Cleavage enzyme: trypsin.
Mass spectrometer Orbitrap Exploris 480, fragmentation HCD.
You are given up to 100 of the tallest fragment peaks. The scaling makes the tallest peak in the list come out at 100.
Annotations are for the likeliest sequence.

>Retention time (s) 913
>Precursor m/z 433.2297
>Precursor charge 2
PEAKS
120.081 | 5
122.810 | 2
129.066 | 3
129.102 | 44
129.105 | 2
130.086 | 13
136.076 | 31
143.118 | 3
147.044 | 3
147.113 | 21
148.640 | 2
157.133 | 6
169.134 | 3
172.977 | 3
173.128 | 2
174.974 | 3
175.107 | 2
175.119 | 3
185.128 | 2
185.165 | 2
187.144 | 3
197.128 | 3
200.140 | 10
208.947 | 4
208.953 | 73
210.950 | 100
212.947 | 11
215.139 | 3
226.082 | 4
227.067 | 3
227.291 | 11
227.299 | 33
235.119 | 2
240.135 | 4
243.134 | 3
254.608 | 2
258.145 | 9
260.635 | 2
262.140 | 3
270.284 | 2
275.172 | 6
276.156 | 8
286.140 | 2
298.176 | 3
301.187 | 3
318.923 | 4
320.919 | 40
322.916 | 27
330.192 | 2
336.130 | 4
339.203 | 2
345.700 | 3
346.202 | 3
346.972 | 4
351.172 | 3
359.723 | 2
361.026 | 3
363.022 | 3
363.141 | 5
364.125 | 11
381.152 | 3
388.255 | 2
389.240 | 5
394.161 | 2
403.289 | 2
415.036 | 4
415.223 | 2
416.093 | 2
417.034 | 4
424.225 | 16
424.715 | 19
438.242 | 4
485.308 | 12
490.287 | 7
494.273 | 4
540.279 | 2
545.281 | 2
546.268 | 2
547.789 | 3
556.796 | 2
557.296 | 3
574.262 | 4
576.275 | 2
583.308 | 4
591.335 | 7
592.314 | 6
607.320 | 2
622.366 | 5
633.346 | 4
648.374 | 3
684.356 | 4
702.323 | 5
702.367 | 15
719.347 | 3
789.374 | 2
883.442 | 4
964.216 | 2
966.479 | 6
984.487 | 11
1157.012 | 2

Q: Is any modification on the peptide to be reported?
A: None to report.

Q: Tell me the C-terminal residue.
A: Lysine, written K.

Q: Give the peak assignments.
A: 129.10 [y1-18], 130.09 [y1-17], 147.11 [y1], 226.08 [b2-18], 227.07 [b2-17], 258.15 [y2-17], 275.17 [y2], 351.17 [b6-18^2+], 363.14 [b3-18], 364.13 [b3-17], 381.15 [b3], 388.26 [y3], 424.23 [p-18^2+], 424.72 [p-17^2+], 485.31 [y4], 574.26 [b5-17], 622.37 [y5], 702.32 [b6-17], 719.35 [b6]

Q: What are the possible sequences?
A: QDHPLQK
ID confidence: very strong, 99%
Next best: none close

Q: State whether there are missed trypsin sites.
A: None.